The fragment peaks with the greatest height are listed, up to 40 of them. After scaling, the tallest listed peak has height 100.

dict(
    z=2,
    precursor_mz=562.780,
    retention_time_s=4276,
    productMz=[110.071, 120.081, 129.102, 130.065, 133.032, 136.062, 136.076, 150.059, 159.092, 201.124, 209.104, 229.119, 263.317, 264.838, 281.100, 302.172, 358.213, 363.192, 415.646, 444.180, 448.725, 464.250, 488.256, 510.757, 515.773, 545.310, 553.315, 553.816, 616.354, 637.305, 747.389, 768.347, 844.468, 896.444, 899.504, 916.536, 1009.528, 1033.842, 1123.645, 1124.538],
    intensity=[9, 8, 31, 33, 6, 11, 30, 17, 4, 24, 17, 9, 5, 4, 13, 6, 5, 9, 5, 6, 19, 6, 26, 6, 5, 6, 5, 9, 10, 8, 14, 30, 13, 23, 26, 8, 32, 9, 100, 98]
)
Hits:
#1 DLKMKVEMM - 99%
Modified residues: none | Molecular formula: C47H85N11O14S3 | Calculated monoisotopic mass: 1123.5440 Da | Intensity explained: 32% | Order not shown by the fragments: none
Fragment annotation: 150.059 [y1], 201.124 [a2], 229.119 [b2], 281.100 [y2], 358.213 [b6(2+)], 448.725 [y7(2+)], 488.256 [b4], 616.354 [b5], 637.305 [y5], 768.347 [y6], 844.468 [b7], 896.444 [y7], 1009.528 [y8]

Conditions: The biological source of the sample is Homo sapiens. Experimental condition: material: primary tumor tissue (colon); clinical group: colorectal adenocarcinoma; extract: HLA class I peptides (W6/32 immunoprecipitation). A protease was not used on the sample before the peptides were measured. The peptides were measured on Orbitrap Ascend.